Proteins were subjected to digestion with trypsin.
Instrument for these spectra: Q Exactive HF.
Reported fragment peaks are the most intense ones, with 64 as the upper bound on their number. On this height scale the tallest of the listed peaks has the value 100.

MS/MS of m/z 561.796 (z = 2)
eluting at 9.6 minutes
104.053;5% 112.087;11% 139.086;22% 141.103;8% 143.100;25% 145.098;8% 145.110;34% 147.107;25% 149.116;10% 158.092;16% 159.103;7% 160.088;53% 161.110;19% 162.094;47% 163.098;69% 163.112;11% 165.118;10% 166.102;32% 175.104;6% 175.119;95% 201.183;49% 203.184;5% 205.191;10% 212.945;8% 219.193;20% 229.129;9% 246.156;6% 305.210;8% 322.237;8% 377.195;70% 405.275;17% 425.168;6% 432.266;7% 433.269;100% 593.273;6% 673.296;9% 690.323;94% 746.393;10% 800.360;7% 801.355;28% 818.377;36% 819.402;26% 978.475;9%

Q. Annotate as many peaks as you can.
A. y1 +R = 175.119; y2 +A = 246.156; y3 +M = 377.195; y5 +TD = 593.273; y6 +P = 690.323; b1 +(itraq8)-Q = 433.269; b4 +PTD = 746.393; y1-17 = 158.092; y2-17 = 229.129; y6-17 = 673.296; a1 = 405.275; M immonium = 104.053; R-17 immonium = 112.087; cleaved tag = 305.210

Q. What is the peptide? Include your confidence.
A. (itraq8)-QPTDMAR (very strong)

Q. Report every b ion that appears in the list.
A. b1 and b4.

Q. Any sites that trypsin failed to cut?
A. Missed cleavages: none.

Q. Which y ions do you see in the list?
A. y1, y2, y3, y5 and y6.